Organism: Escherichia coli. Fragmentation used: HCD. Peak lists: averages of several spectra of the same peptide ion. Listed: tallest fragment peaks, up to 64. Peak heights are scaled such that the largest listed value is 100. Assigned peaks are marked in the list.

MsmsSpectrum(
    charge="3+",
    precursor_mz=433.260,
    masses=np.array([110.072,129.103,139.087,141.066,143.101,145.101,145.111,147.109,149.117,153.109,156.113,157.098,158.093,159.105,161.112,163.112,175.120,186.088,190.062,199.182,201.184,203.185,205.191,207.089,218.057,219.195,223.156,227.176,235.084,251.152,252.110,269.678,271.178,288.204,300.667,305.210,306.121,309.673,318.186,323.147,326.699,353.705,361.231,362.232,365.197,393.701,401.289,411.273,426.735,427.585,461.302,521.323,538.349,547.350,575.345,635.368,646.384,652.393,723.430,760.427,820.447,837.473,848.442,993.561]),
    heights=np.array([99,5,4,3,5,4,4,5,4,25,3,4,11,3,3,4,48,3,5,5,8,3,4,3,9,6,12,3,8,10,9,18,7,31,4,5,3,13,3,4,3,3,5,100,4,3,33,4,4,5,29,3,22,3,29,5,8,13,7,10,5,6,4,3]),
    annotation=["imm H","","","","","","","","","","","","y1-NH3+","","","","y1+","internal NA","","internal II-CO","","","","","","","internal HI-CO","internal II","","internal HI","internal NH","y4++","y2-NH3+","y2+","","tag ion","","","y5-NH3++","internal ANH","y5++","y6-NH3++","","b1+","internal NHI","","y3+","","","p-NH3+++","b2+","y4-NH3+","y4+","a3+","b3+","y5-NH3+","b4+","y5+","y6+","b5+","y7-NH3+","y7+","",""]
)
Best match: (+304.21)-GVNANHIIR - near certain, 99%
Modifications: an iTRAQ 8-plex tag on the N-terminus
Cleavages seen: 8 of 8
Protein: Glycerol kinase (glpK, P0A6F3)